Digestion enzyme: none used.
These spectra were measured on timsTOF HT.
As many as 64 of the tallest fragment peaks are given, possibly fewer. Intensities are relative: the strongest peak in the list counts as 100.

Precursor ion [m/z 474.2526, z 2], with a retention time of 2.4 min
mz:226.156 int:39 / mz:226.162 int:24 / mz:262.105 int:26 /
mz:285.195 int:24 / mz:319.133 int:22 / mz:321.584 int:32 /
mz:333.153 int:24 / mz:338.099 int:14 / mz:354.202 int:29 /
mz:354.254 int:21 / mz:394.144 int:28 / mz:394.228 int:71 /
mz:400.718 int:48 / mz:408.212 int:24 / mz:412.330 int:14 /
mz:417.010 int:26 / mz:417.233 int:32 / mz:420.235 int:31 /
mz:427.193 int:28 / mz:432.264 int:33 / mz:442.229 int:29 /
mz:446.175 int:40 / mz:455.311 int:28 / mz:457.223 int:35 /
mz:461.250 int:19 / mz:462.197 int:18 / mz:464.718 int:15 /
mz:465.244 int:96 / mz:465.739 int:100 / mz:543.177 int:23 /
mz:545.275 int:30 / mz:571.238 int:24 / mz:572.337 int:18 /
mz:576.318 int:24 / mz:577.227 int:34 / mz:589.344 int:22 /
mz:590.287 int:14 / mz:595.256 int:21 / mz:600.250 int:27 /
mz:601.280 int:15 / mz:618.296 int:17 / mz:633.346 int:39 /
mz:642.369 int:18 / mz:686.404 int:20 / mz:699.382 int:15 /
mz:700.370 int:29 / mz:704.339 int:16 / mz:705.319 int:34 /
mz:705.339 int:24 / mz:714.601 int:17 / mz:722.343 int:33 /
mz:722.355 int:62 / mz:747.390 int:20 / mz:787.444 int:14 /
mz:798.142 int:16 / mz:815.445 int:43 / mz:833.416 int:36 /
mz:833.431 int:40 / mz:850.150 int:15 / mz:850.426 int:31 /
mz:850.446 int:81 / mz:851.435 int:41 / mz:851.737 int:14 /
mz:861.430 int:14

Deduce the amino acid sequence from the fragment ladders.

The precursor at m/z 474.2526, charge 2+, has a neutral mass of 946.491 Da.

Here is the y series, read from the C-terminus and starting from water plus a proton (19.018):
y2 262.105: +243.087 = a gap that could be D + Q, or E + N, or G + W
y(n) 722.343: +460.238 = an open gap
y(n) 850.446: +128.103 = K
Between the last y ion and the whole peptide (MH+): 97.05 = P

In the b series, reading runs from the N-terminus and begins at a proton (1.007):
b2 226.156: +225.149 = a gap that could be K + P
b3 354.254: +128.098 = K
b(n) 686.404: +332.150 = an open gap
b(n) 815.445: +129.041 = E
From: last b ion; to: whole peptide (MH+ - H2O); difference: 114.04 = N

From these steps alone: PKK<gap 332.150>EN.

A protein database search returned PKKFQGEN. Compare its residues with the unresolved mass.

332.150 Da is FQG, whose residues add up to 332.148.
Calculated mass 946.487 Da; observed 946.491 Da.

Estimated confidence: confident
Ions assigned:
- b2, 226.156
- y2, 262.105
- b3, 354.254
- internal-KFQG, 461.250
- precursor-H2O 2+, 465.244
- precursor-NH3 2+, 465.739
- y5-NH3, 577.227
- b6, 686.404
- y6-H2O, 704.339
- y6-NH3, 705.319
- y6, 722.343
- b7, 815.445
- y7-NH3, 833.416
- y7, 850.446